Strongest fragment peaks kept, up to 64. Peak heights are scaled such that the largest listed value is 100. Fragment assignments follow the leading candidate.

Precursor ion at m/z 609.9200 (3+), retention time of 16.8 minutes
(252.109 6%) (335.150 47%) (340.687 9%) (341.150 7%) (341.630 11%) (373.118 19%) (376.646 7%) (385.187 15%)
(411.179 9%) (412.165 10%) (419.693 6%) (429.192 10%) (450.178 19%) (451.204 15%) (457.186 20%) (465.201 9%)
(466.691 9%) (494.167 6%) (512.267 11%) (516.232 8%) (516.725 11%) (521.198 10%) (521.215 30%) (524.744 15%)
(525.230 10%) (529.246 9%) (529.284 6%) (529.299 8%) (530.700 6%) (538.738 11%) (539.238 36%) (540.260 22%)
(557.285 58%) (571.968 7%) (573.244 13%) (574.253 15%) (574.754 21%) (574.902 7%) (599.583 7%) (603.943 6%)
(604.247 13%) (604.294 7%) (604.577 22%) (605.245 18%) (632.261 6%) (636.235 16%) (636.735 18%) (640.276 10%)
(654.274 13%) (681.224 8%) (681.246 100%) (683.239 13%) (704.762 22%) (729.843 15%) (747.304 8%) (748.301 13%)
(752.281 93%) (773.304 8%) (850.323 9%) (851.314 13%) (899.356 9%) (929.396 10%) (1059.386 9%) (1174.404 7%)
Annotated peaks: y4-H2O^2 at 252.109, y2 at 335.150, internal PDC[Carbamidomethyl] at 373.118, y6^2 at 376.646, b6^2 at 385.187, internal QYH at 429.192, y3 at 450.178, b7^2 at 465.201, y8-H2O^2 at 521.198, y4 at 521.215, b8^2 at 538.738, b4-NH3 at 540.260, b4 at 557.285, b9^2 at 574.253, b9^2 isotope at 574.754, precursor-NH3^3 at 604.247, precursor-NH3^3 isotope at 604.577, y10^2 at 636.235, y10^2 isotope at 636.735, b10^2 at 654.274, y5 at 681.246, y11^2 at 704.762, b12^2 at 747.304, y6 at 752.281, y13^2 at 850.323, y7 at 899.356, b7 at 929.396, y8 at 1059.386, y9 at 1174.404
Proposed peptides:
- KQYHPDC[Carbamidomethyl]FAC[Carbamidomethyl]ADC[Carbamidomethyl]R, very strong, 99%
Chemical formula: C75H110N24O24S3
Mass error: +5.2 ppm
Share of listed intensity explained: 63%
Backbone bonds with an ion: 11 of 13
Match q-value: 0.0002
Peptide ends: one end was not made by the enzyme
Residues the ladder does not order: Q2-Y3, C13-R14

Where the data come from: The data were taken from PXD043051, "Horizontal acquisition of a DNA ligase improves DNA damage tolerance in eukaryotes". This one is from Adineta vaga. Recorded for this sample: material: whole animal soluble protein extract. enzyme=trypsin. Acquisition instrument: timsTOF Pro.